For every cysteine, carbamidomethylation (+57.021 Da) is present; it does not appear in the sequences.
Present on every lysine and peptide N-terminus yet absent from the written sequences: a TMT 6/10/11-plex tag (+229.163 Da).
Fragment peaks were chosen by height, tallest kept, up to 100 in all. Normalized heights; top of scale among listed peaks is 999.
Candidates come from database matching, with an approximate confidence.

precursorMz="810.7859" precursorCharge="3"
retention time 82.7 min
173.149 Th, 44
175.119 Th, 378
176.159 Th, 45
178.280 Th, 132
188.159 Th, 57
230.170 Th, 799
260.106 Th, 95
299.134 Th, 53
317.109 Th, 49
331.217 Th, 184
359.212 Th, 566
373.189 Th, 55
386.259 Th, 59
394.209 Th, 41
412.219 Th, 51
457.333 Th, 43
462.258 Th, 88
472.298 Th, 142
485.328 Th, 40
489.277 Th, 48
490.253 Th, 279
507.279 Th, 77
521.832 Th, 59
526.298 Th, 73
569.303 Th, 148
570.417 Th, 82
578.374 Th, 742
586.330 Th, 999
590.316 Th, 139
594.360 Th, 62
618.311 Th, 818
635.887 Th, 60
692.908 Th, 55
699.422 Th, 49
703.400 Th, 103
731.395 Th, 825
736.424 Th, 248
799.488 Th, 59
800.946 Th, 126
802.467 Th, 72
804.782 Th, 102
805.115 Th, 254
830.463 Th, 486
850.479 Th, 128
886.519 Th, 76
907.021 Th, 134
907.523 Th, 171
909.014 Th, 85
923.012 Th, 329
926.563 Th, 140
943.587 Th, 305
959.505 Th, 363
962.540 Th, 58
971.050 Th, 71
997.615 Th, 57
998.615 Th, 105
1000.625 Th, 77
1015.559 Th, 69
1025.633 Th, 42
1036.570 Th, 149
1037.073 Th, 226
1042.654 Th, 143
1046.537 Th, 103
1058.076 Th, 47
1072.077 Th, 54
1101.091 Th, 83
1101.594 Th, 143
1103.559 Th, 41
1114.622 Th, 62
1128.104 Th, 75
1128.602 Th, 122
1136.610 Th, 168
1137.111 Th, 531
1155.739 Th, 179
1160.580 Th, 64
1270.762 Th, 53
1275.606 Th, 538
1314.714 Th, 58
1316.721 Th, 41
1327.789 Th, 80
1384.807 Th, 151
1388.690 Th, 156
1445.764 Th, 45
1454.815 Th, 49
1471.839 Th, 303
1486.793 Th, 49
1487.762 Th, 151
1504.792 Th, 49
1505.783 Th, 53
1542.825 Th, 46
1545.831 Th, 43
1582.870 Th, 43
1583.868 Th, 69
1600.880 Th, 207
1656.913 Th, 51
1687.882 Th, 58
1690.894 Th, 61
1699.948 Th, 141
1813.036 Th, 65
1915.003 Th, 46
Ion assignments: nothing assigned
Top candidate: unidentified

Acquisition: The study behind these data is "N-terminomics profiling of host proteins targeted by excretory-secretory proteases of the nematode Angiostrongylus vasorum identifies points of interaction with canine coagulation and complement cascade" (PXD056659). Species in the dataset: Canis lupus familiaris and Angiostrongylus vasorum. Sample conditions: material: serum; health: healthy; tmt channels: Angiostrongylus vasorum ESP-treated and PBS control, 5 dogs each; extract: post-polymer N-terminal peptides (TAILS). The peptides come from proteins digested with trypsin. Fragmentation was carried out by HCD, with Orbitrap Fusion Lumos as the instrument.